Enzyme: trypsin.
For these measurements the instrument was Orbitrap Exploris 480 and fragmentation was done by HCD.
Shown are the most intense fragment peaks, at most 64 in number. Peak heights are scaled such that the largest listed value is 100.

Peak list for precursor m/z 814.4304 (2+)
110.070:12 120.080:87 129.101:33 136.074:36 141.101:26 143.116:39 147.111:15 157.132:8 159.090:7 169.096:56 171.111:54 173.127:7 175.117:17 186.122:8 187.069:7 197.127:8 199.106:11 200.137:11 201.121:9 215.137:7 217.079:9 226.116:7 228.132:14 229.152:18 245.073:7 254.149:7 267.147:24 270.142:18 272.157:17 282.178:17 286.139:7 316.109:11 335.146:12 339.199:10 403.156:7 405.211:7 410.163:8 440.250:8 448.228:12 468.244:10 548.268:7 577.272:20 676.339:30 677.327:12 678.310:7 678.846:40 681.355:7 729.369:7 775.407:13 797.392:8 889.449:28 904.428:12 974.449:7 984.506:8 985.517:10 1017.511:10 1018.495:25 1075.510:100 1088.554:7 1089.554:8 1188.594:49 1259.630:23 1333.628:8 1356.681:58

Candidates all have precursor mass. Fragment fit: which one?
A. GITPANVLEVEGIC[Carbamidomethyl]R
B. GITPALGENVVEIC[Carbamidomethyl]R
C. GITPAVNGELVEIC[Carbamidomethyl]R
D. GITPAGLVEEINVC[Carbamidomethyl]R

Candidate B, GITPALGENVVEIC[Carbamidomethyl]R. In terms of matched b and y ions, the counts are 11 for A, 17 for B, 14 for C and 12 for D.

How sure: secure, 99%
Interpreted peaks:
ion	m/z
int. PA-CO	141.101
a2	143.116
int. PA	169.096
b2	171.111
y1	175.117
int. GE	187.069
int. IT-H2O	197.127
int. TP	199.106
int. IT	215.137
b3-H2O	254.149
int. TPA	270.142
b3	272.157
int. PAL	282.178
y2	335.146
int. PALG	339.199
b5	440.250
y3	448.228
int. PALGE	468.244
y4	577.272
y5	676.339
y12 2+	678.846
y13 2+	729.369
y6	775.407
y7	889.449
y8	1018.495
y9	1075.510
y10	1188.594
y11	1259.630
y12	1356.681